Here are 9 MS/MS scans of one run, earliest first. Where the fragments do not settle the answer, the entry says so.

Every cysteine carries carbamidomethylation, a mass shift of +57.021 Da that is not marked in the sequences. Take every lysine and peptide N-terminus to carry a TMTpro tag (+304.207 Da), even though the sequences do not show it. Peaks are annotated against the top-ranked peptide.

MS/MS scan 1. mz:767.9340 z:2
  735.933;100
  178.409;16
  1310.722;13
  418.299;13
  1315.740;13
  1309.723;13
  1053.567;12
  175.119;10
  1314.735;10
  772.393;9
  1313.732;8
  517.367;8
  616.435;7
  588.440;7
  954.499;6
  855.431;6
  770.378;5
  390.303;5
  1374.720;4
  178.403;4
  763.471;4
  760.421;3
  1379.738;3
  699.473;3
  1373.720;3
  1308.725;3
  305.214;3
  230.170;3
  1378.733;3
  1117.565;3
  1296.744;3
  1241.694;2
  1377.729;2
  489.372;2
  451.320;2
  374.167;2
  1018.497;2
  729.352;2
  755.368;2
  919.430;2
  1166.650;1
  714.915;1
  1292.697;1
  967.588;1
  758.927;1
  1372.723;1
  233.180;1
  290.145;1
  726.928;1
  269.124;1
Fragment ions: 175.119 y1 +R, 290.145 y2 +D, 772.393 y8, 919.430 y9 +M(+15.99), 1018.497 y10 +V, 1117.565 y11 +V, 418.299 b1 +I, 517.367 b2 +V, 616.435 b3 +V, 763.471 b4 +M(+15.99), 374.167 y3-NH3, 755.368 y8-NH3, 855.431 y9-CH4SO, 954.499 y10-CH4SO, 1053.567 y11-CH4SO, 699.473 b4-CH4SO, 967.588 b8-CH4SO, 1296.744 b11-CH4SO, 390.303 a1, 489.372 a2, 588.440 a3, 735.933 prec-CH4SO^2+, 758.927 prec-H2O^2+, 269.124 int PGGG, 305.214 whole tag
Best match: IVVM(+15.99)PGGGITDR (very high)

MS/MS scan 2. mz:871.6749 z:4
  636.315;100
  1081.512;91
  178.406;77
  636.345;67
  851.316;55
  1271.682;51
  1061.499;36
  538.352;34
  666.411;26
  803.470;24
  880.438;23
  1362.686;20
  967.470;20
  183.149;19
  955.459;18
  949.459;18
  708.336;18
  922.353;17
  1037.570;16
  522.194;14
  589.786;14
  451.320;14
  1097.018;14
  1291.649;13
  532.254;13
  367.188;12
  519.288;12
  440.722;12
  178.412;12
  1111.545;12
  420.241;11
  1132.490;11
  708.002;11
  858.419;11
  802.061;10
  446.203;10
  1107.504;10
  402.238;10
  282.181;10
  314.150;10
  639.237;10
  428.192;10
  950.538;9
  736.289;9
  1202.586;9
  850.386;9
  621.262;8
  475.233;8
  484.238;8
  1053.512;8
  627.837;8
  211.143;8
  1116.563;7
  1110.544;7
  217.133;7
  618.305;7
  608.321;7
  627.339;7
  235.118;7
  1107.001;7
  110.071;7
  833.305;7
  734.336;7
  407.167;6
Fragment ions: 451.320 y1 +K, 538.352 y2 +S, 666.411 y3 +Q, 803.470 y4 +H, 402.238 y4^2+, 950.538 y5 +F, 1037.570 y6 +S, 519.288 y6^2+, 1271.682 y8 +PH, 636.345 y8^2+, 858.419 y12^2+, 618.305 y13^3+ +H, 955.459 y14^2+ +G, 1061.499 y16^2+ +PD, 708.002 y16^3+, 1097.018 y17^2+ +A, 420.241 b1 +D, 636.315 b3 +SE, 880.438 b5 +PF, 967.470 b6 +S, 1081.512 b7 +N, 1291.649 b9 +PL, 1362.686 b10 +A, 1107.001 b18^2+, 627.339 y8-H2O^2+, 627.837 y8-NH3^2+, 949.459 b6-H2O, 608.321 a3, 1053.512 a7, 183.149 int PL-CO, 211.143 int PL, 235.118 int PH, 282.181 int PLA, 407.167 int PDGH, 446.203 int PFSN, 522.194 int PDGHD, 621.262 int PDGHDV, 734.336 int PHSFHQ, 110.071 immonium H, 708.336 y16^3+ 13C, 1107.504 b18^2+ 13C
Best match: DSEPFSNPLAPDGHDVDDPHSFHQSK (very high)

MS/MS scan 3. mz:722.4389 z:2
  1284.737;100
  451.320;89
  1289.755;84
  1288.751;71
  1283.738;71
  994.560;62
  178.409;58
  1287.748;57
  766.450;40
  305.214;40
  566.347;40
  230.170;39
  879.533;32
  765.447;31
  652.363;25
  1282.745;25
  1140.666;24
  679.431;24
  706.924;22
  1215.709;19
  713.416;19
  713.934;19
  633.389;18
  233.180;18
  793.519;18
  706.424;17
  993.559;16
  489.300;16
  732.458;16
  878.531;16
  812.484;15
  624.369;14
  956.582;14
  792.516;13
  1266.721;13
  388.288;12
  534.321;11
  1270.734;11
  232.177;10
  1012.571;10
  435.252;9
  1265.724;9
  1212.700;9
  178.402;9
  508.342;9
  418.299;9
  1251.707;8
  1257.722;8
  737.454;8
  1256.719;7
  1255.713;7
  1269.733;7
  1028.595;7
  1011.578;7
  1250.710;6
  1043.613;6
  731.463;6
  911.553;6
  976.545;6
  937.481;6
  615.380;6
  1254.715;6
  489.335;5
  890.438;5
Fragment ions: 451.320 y1 +K, 566.347 y2 +D, 679.431 y3 +I, 792.516 y4 +L, 489.300 b2 +PS, 652.363 b3 +Y, 765.447 b4 +L, 878.531 b5 +I, 993.559 b6 +D, 624.369 a3, 737.454 a4, 305.214 whole tag
Best match: PSYLIDK (moderate)

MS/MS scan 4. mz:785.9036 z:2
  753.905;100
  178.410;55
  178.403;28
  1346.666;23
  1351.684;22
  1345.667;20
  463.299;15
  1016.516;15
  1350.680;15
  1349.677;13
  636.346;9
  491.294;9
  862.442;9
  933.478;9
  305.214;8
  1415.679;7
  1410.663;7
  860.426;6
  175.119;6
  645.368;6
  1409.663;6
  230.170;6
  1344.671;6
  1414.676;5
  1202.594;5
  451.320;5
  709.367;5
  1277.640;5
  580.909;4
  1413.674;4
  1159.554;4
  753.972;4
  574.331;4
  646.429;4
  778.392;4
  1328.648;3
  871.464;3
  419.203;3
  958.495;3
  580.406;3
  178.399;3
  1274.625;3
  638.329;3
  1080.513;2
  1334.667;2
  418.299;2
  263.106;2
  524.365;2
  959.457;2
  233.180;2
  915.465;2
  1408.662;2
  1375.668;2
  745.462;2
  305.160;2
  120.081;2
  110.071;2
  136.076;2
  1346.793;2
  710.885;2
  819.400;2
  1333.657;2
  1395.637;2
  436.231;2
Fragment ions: 175.119 y1 +R, 436.231 y3 +NF, 636.346 y5 +SI, 862.442 y7 +PE, 933.478 y8 +A, 1080.513 y9 +M(+15.99), 491.294 b1 +W, 638.329 b2 +M(+15.99), 709.367 b3 +A, 305.160 y2-NH3, 419.203 y3-NH3, 915.465 y8-H2O, 1016.516 y9-CH4SO, 574.331 b2-CH4SO, 645.368 b3-CH4SO, 871.464 b5-CH4SO, 958.495 b6-CH4SO, 463.299 a1, 753.905 prec-CH4SO^2+, 120.081 immonium F, 305.214 whole tag
Best match: WM(+15.99)APESINFR (high)

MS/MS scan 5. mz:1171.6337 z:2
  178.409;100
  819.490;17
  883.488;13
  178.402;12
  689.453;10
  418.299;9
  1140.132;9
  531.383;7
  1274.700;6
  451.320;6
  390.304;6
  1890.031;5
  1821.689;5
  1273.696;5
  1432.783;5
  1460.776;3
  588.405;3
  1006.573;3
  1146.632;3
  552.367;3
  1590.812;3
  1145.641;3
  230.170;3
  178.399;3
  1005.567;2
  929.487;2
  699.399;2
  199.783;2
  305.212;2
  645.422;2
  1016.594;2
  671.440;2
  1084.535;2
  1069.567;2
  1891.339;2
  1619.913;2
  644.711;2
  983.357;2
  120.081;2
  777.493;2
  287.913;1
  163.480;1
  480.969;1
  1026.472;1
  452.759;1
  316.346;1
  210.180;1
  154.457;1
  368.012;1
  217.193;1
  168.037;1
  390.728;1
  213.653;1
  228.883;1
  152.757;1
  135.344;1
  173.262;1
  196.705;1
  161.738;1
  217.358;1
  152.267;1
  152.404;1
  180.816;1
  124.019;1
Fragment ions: 451.320 y1 +K, 552.367 y2 +T, 699.399 y3 +M(+15.99), 883.488 y5 +PS, 1069.567 y6 +W, 418.299 b1 +L, 531.383 b2 +L, 588.405 b3 +G, 689.453 b4 +T, 1016.594 b7 +PTE, 1145.641 b8 +E, 1273.696 b9 +Q, 819.490 y5-CH4SO, 1005.567 y6-CH4SO, 671.440 b4-H2O, 390.304 a1, 305.212 whole tag, 1274.700 b9 13C
Best match: LLGTPTEEQWPSM(+15.99)TK (very high)

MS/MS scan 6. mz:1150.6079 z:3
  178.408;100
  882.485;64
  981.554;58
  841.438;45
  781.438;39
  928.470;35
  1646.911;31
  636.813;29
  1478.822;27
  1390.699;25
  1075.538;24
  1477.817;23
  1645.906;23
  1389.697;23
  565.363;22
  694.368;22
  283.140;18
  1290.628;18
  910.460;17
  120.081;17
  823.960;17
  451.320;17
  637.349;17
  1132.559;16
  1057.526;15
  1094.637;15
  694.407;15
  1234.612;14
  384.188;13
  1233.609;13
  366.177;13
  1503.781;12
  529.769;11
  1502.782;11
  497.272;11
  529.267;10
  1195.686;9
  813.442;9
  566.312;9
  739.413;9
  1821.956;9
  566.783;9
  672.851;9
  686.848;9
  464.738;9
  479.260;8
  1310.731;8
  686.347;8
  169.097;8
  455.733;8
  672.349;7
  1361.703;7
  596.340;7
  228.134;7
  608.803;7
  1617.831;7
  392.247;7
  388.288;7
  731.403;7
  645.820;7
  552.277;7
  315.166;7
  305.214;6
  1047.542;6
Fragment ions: 451.320 y1 +K, 565.363 y2 +N, 694.407 y3 +E, 781.438 y4 +S, 882.485 y5 +T, 981.554 y6 +V, 1094.637 y7 +I, 1195.686 y8 +T, 1477.817 y11 +PAN, 739.413 y11^2+, 1645.906 y13 +PA, 392.247 b1 +S, 566.312 b3 +SS, 637.349 b4 +A, 694.368 b5 +G, 841.438 b6 +F, 928.470 b7 +S, 1075.538 b8 +F, 1132.559 b9 +G, 1233.609 b10 +T, 1290.628 b11 +G, 1389.697 b12 +V, 1502.782 b13 +I, 910.460 b7-H2O, 1057.526 b8-H2O, 813.442 a6, 1047.542 a8, 1361.703 a12, 169.097 int PA, 228.134 int IN, 283.140 int PAN, 315.166 int INS, 384.188 int PANT, 497.272 int PANTI, 552.277 int PAPANT, 596.340 int PANTIV, 120.081 immonium F, 305.214 whole tag, 1234.612 b10 13C, 1390.699 b12 13C, 1478.822 y11 13C, 1503.781 b13 13C, 1646.911 y13 13C
Best match: SSSAGFSFGTGVINSTPAPANTIVTSENK (very high)

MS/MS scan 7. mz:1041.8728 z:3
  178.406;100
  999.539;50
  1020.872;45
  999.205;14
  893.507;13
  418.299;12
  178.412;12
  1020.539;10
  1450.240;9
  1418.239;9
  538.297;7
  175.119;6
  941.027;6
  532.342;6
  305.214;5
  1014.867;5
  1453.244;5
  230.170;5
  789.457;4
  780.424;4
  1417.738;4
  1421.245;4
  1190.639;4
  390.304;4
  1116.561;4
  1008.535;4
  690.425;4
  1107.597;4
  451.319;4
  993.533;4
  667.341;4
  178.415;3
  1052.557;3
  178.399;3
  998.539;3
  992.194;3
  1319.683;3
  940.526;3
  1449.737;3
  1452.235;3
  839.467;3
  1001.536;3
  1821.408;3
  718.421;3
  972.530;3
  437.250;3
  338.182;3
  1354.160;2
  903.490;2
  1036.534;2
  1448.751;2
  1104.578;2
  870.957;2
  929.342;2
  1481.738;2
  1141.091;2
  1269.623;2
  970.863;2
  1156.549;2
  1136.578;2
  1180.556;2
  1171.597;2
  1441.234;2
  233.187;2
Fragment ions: 175.119 y1 +R, 338.182 y2 +Y, 437.250 y3 +V, 538.297 y4 +T, 667.341 y5 +E, 780.424 y6 +I, 893.507 y7 +I, 1008.535 y8 +D, 1107.597 y9 +V, 972.530 y13^2+, 418.299 b1 +I, 532.342 b2 +N, 718.421 b3 +W, 789.457 b4 +A, 1180.556 b7 +M(+15.99)ED, 870.957 b9^2+ +KQ, 1190.639 y10-CH4SO, 1319.683 y11-CH4SO, 940.526 y13-CH4SO^2+, 1001.536 b6-CH4SO, 1116.561 b7-CH4SO, 390.304 a1, 690.425 a3, 1020.539 prec-CH4SO^3+, 305.214 whole tag, 941.027 y13-CH4SO^2+ 13C
Best match: INWAM(+15.99)EDKQEM(+15.99)VDIIETVYR (very high)

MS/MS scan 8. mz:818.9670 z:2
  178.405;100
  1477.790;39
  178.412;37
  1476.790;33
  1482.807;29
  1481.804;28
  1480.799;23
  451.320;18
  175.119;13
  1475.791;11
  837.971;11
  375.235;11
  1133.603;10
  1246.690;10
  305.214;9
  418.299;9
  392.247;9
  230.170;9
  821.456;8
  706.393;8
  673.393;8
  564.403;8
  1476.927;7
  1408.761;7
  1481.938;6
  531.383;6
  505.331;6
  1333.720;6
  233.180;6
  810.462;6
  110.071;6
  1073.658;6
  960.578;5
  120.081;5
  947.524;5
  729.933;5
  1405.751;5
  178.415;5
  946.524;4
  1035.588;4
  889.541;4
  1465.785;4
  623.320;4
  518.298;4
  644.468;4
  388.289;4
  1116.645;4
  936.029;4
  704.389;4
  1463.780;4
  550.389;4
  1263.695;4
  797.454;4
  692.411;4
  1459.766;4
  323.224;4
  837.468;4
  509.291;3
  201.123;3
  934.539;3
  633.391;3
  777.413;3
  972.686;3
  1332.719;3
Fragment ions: 175.119 y1 +R, 375.235 y3 +SL, 704.389 y6 +TVE, 946.524 y8 +EI, 392.247 b1 +S, 505.331 b2 +L, 673.393 b3-H2O, 810.462 prec-NH3^2+, 305.214 whole tag, 947.524 y8 13C
Best match: SLWEITVESLR (high)

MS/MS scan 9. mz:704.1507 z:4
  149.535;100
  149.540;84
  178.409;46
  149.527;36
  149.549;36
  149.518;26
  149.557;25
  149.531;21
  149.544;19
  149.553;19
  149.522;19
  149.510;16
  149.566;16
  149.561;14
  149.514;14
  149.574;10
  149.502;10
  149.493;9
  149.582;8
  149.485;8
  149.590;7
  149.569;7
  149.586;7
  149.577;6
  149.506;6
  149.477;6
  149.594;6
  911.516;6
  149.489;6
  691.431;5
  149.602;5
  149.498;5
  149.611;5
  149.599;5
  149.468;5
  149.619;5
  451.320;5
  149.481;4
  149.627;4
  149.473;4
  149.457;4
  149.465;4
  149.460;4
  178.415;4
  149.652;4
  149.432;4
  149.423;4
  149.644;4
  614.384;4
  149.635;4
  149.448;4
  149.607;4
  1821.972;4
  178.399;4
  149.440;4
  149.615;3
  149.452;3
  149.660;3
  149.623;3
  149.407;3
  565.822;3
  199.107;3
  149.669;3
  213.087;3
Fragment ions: 451.320 y1 +K, 614.384 y2 +Y, 911.516 y5 +PEA, 691.431 b4
Best match: SLSVLSSSTIIANPDIPEAYK (low)

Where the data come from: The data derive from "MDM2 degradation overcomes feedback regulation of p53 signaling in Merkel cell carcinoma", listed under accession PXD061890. Source species: Homo sapiens. Cells lysed in 8 M urea/EPPS, reduced (TCEP), alkylated (iodoacetamide), methanol-chloroform precipitated, trypsin digested, TMT labelled and fractionated; analysed on Orbitrap Fusion Lumos. The sample was digested using trypsin. Instrument and fragmentation method: Orbitrap Fusion Lumos, HCD.